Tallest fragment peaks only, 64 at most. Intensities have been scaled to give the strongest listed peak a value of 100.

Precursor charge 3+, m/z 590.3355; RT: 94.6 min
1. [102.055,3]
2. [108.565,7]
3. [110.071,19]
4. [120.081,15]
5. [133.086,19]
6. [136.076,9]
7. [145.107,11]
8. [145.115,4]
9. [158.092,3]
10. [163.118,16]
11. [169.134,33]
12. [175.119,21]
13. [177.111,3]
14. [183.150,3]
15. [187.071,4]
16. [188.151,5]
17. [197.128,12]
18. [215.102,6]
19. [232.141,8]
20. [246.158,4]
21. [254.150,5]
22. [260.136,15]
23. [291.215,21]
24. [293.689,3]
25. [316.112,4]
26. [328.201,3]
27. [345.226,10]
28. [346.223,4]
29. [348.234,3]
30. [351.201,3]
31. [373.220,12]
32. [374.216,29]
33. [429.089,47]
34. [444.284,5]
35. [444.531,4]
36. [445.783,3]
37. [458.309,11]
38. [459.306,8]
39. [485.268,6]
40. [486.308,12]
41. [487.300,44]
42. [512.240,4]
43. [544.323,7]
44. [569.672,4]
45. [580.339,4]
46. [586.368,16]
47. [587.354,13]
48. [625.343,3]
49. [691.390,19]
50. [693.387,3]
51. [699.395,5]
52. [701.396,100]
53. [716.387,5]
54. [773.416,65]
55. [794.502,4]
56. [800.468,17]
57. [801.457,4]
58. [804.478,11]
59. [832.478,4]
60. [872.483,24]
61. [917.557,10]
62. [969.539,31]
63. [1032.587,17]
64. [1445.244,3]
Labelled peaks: y1 +R = 175.119, y2 +G = 232.141, y3 +L = 345.226, y4 +L = 458.309, y5 +E = 587.354, y6 +E = 716.387, y7 +G = 773.416, y8 +V = 872.483, y9 +P = 969.539, y9^2 = 485.268, b1 +[iTRAQ4plex]-T = 246.158, b3 +GA = 374.216, b4 +I = 487.300, b5 +V = 586.368, b6 +D = 701.396, b7 +V = 800.468, y1-17 = 158.092, y3-17 = 328.201, a3 = 346.223, a4 = 459.306, int. VP-28 = 169.134, int. GE = 187.071, int. VP = 197.128, int. VD = 215.102, int. PVG = 254.150, int. GEE = 316.112, immonium E = 102.055
Top hit: [iTRAQ4plex]-TGAIVDVPVGEELLGR (confident)
Mods: an iTRAQ 4-plex tag on the N-terminus
Formula: C75[13C]3H133N20[15N]O25
Theoretical neutral mass: 1767.9852 Da
Bonds covered: 14 of 15
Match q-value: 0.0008
Organism: Homo sapiens
Precursor neutral mass: 1767.985 Da
Order not fixed by the main ion series: G2-A3

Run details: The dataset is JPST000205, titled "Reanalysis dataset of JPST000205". The sample under study is from Homo sapiens. The sample: strain: HCT116; material: cells; health: colorectal cancer; itraq mix: metastatic clone (116, 117) vs non-metastatic parent clone (114, 115). Protease used: trypsin. The experiment used LTQ Orbitrap Velos as its mass spectrometer.